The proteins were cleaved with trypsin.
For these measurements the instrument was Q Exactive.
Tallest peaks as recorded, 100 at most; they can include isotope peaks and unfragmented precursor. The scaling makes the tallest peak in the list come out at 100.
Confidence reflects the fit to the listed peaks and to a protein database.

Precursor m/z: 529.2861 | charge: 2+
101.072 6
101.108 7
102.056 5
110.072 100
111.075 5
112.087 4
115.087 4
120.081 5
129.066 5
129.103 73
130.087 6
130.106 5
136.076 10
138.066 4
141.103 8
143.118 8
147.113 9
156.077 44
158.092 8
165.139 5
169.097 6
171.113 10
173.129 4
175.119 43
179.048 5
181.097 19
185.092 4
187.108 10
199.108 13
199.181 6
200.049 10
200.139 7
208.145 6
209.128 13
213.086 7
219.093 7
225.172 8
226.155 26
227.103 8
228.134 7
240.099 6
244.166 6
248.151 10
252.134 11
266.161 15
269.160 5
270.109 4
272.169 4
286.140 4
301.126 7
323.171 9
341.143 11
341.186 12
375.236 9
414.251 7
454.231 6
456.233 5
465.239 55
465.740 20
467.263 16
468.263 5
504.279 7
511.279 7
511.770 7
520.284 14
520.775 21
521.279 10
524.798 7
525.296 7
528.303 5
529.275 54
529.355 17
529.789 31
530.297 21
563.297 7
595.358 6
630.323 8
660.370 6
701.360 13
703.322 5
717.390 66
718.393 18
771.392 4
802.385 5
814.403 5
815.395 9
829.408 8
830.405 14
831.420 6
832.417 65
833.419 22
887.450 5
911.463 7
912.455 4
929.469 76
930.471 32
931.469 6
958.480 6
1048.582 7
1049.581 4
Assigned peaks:
929.469 y9
717.390 y7
832.417 y8
465.239 y9(2+)
175.119 y1
930.471 y9 iso1
226.155 b2
833.419 y8 iso1
520.775 p-17(2+)
465.740 y9(2+) iso1
718.393 y7 iso1
520.284 p-18(2+)
209.128 b2-17
341.186 b3
521.279 p-17(2+) iso1
375.236 y3
815.395 y8-17
323.171 b3-18
158.092 y1-17
101.108 a1
213.086 internal PN(+0.98)
504.279 y4
911.463 y9-18
660.370 y6
208.145 b2-18
931.469 y9 iso2
814.403 y8-18
456.233 y9-18(2+)
102.056 Imm-E
112.087 Imm-R-17
185.092 internal PN(+0.98)-28
270.109 internal PN(+0.98)G
286.140 internal GVE
Best hit: KPN(+0.98)GGVESLR, 0.99
Molecular formula: C44H76N14O16; Theoretical neutral mass: 1056.5564 Da; Mass error: +1.2 ppm; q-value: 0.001; Order not shown by the fragments: G5-V6, S8-L9